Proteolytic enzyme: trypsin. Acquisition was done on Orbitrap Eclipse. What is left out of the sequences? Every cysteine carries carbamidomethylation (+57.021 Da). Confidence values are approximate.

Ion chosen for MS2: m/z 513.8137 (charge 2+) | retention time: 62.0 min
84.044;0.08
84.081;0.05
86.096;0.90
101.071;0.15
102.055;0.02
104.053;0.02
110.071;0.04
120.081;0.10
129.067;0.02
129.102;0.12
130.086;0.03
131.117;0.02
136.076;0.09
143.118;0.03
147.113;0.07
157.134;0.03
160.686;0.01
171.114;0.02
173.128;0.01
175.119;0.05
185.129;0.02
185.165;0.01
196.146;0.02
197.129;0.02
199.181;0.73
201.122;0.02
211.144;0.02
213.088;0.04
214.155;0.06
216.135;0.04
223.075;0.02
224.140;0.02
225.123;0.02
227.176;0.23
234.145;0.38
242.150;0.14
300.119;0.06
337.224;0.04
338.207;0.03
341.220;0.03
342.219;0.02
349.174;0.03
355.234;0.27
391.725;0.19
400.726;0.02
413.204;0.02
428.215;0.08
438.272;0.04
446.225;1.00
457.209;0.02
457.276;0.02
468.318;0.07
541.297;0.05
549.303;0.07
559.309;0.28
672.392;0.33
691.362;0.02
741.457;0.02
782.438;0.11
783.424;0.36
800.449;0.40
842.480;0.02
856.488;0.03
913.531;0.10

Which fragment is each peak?
147.113 [y1] | 234.145 [y2] | 349.174 [y3] | 446.225 [y4] | 559.309 [y5] | 672.392 [y6] | 800.449 [y7] | 400.726 [y7++] | 913.531 [y8] | 457.276 [y8++] | 227.176 [b2] | 355.234 [b3] | 468.318 [b4] | 129.102 [y1-H2O] | 130.086 [y1-NH3] | 216.135 [y2-H2O] | 428.215 [y4-H2O] | 541.297 [y5-H2O] | 782.438 [y7-H2O] | 783.424 [y7-NH3] | 391.725 [y7-H2O++] | 337.224 [b3-H2O] | 338.207 [b3-NH3] | 199.181 [a2] | 211.144 [int(LP)] | 213.088 [int(PD)] | 214.155 [int(IQ-CO)] | 242.150 [int(IQ)] | 300.119 [int(PDS)] | 413.204 [int(LPDS)] | 84.044 [immonium Q-NH3] | 84.081 [immonium K-NH3] | 86.096 [immonium L/I] | 101.071 [immonium Q]

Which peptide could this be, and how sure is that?
IIQLLPDSK - 99%

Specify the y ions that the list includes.
y1, y2, y3, y4, y5, y6, y7 and y8.

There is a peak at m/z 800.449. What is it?
The peak at m/z 800.449 comes from y7, that is, the last 7 residues (QLLPDSK), charge 1+.

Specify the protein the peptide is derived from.
Formin FRM1 (FRM1, S8F5G6), residues 4656 to 4664.